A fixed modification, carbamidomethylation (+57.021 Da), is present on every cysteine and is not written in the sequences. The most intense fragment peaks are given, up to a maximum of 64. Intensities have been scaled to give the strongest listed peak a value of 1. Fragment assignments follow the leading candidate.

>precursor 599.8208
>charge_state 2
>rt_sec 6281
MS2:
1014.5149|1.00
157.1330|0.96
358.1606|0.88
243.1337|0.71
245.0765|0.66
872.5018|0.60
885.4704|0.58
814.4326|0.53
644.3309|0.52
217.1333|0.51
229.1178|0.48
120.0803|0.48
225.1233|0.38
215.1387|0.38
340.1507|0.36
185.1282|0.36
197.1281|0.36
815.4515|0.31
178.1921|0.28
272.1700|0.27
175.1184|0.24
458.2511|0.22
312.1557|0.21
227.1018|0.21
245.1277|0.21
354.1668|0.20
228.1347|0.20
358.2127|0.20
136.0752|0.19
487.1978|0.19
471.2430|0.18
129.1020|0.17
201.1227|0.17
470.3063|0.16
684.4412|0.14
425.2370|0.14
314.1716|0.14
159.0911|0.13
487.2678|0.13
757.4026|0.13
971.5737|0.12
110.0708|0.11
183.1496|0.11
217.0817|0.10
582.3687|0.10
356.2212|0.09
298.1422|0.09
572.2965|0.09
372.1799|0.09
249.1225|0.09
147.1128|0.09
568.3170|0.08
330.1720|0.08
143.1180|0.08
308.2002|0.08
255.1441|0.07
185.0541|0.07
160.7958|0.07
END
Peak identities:
* 175.1184 = y1
* 272.1700 = y2
* 458.2511 = y3
* 644.3309 = y4
* 757.4026 = y5
* 814.4326 = y6
* 885.4704 = y7
* 1014.5149 = y8
* 185.1282 = b2
* 314.1716 = b3
* 255.1441 = y2-NH3
* 157.1330 = a2
* 159.0911 = immonium W
Candidates:
1) AIEAGIWWPR 99%
Modifications: none
Molecular formula: C58H83N15O13
Precursor error: -2.0 ppm
Intensity explained: 33%
Protein: Cadherin EGF LAG seven-pass G-type receptor 2 (CELSR2, Q9HCU4)
Organism: Homo sapiens
Precursor neutral mass: 1197.627 Da

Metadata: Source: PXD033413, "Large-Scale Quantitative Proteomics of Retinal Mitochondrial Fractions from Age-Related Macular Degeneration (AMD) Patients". The sample material stems from Homo sapiens. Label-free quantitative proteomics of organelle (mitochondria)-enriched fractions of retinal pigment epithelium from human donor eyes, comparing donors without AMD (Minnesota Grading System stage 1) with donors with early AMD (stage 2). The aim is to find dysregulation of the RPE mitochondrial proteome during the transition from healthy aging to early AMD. The digest was prepared with trypsin. The mass spectrometer was Orbitrap Fusion Lumos.